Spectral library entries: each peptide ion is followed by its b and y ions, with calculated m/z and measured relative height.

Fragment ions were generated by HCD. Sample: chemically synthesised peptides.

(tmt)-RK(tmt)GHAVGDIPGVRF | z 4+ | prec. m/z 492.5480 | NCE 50
166.086 (17) y1
288.169 (11) y5^2
313.208 (36) b4^3
322.187 (12) y2
336.887 (16) b5^3
369.910 (8) b6^3
372.268 (8) b2^2
386.271 (14) b1
388.917 (7) b7^3
400.779 (20) b3^2
421.256 (13) y3
427.259 (41) b8^3
469.308 (44) b4^2
478.277 (86) y4
504.827 (19) b5^2
575.330 (100) y5
582.872 (12) b7^2
640.385 (34) b8^2
688.414 (10) y6
860.462 (5) y8

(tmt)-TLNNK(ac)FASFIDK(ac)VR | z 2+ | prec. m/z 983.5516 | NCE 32
175.119 (35) y1
274.187 (5) y2
331.218 (44) b1
444.302 (100) b2
558.345 (19) b3
559.320 (14) y4
672.388 (17) b4
819.472 (5) y6
842.493 (19) b5
906.504 (10) y7
977.541 (14) y8
989.562 (12) b6
1060.599 (9) b7
1124.610 (11) y9
1147.631 (4) b8
1294.715 (6) y10
1407.783 (2) b10
1408.758 (7) y11
1522.810 (8) b11

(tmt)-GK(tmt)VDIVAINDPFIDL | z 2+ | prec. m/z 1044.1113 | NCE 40
247.129 (5) y2
287.192 (2) b1
571.371 (100) b7^2
604.334 (2) y5
627.913 (17) b8^2
644.450 (13) b2
684.934 (13) b9^2
742.448 (38) b10^2
743.518 (7) b3
858.545 (57) b4
971.629 (18) b5
1070.697 (18) b6
1141.734 (17) b7
1254.819 (3) b8
1368.861 (3) b9
1483.888 (5) b10

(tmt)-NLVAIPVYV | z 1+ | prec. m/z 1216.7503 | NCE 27
344.213 (2) b1
457.297 (5) b2
477.271 (3) y4
556.366 (15) b3
590.355 (1) y5
627.403 (42) b4
740.487 (100) b5
837.540 (1) b6
936.608 (7) b7
1099.671 (4) b8

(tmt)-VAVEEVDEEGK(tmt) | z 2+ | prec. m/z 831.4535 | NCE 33
329.239 (100) b1
376.276 (21) y1
400.276 (91) b2
433.297 (74) y2
499.344 (67) b3
562.340 (34) y3
628.387 (47) b4
691.382 (78) y4
757.429 (52) b5
806.409 (45) y5
856.498 (28) b6
905.478 (31) y6
971.525 (51) b7
1034.520 (28) y7
1100.567 (16) b8
1163.563 (38) y8
1229.610 (20) b9
1262.631 (25) y9
1286.631 (6) b10
1333.668 (48) y10

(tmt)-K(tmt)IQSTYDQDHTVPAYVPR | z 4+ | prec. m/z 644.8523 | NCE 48
175.119 (100) y1
186.124 (2) y3^2
272.172 (69) y2
294.218 (31) b1^2
350.760 (24) b2^2
371.240 (10) y3
414.789 (42) b3^2
458.305 (37) b4^2
508.829 (47) b5^2
534.303 (15) y4
587.428 (29) b1
590.361 (15) b6^2
605.341 (20) y5
647.874 (83) b7^2
700.512 (6) b2
702.393 (89) y6
711.903 (12) b8^2
769.417 (30) b9^2
801.462 (14) y7
828.571 (6) b3
902.509 (10) y8
915.603 (4) b4
1294.741 (3) b7

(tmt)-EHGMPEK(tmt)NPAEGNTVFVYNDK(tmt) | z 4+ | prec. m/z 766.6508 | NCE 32
277.150 (6) b3^2
303.176 (3) y3^2
342.670 (6) b4^2
359.213 (3) b1
376.276 (48) y1
384.708 (12) y4^2
461.248 (6) b8^3
491.303 (39) y2
493.599 (6) b9^3
496.272 (6) b2
507.777 (6) y6^2
517.278 (9) b10^3
553.293 (6) b3
560.292 (30) b11^3
579.299 (6) b12^3
605.346 (85) y3
617.314 (36) b13^3
634.347 (15) b7^2
650.996 (70) b14^3
684.019 (21) b15^3
684.334 (39) b4
691.369 (36) b8^2
733.042 (15) b16^3
768.409 (100) y4
775.414 (21) b10^2
839.935 (24) b11^2
867.477 (27) y5
925.467 (15) b13^2
975.991 (18) b14^2
1014.546 (39) y6
1025.525 (24) b15^2
1099.059 (18) b16^2
1148.594 (6) b17^2

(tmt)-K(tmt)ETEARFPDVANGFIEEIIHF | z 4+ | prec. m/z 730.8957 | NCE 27
303.145 (56) y2
511.621 (22) b9^3
625.344 (11) b13^3
674.367 (33) b14^3
712.061 (22) b15^3
755.076 (33) b16^3
798.090 (100) b17^3
835.784 (44) b18^3
873.479 (11) b19^3
1196.631 (11) b17^2